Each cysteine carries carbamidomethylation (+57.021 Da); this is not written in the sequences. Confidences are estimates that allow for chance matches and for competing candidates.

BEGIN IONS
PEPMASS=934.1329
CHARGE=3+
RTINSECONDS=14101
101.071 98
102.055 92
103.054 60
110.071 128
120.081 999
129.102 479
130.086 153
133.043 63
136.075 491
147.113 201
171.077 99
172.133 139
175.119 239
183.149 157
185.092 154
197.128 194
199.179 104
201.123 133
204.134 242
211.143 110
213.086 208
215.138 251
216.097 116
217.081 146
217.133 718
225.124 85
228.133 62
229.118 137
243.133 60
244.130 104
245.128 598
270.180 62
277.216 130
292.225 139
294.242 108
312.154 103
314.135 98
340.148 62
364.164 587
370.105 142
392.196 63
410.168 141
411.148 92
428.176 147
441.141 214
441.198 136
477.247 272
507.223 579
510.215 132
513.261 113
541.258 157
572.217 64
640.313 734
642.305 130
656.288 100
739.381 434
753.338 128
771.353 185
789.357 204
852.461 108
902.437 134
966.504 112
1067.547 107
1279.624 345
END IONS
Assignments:
y1 +K: 147.113
y2 +G: 204.134
y3 +C: 364.164
y4 +L: 477.247
y5 +Y: 640.313
y6 +V: 739.381
y7 +I: 852.461
y8 +N: 966.504
y9 +T: 1067.547
y11 +PD: 1279.624
b2 +EL: 243.133
b8: 789.357
b9 +L: 902.437
y1-H2O: 129.102
y1-NH3: 130.086
b2-H2O: 225.124
b3-H2O: 340.148
b4-H2O: 441.198
b8-H2O: 771.353
a1: 102.055
a2: 215.138
int. LP-CO: 183.149
int. DP-CO: 185.092
int. LD-CO: 201.123
int. LP: 211.143
int. DP: 213.086
int. TN: 216.097
int. DT: 217.081
int. PF-CO: 217.133
int. NI: 228.133
int. LD: 229.118
int. SGV: 244.130
int. PF: 245.128
int. GVL: 270.180
int. PDT: 314.135
int. PFF: 392.196
int. FFD: 410.168
int. PDTN: 428.176
int. PFFD: 507.223
int. PDTNI: 541.258
F immonium: 120.081
C(cam) immonium: 133.043
Y immonium: 136.075
Best match: ELDTSSGVLLPFFDPDTNIVYLCGK
Assignment confidence: high
Monoisotopic mass: 2799.3677 Da | Share of listed intensity explained: 80% | Bond coverage: 13 of 24 | Taxon: Homo sapiens

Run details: Sample: Homo sapiens. The sample: material: peripheral blood mononuclear cells; treatment: untreated control; extract: nuclear proteins; method: Q Exactive LC-MS/MS. For these spectra the fragmentation method was HCD.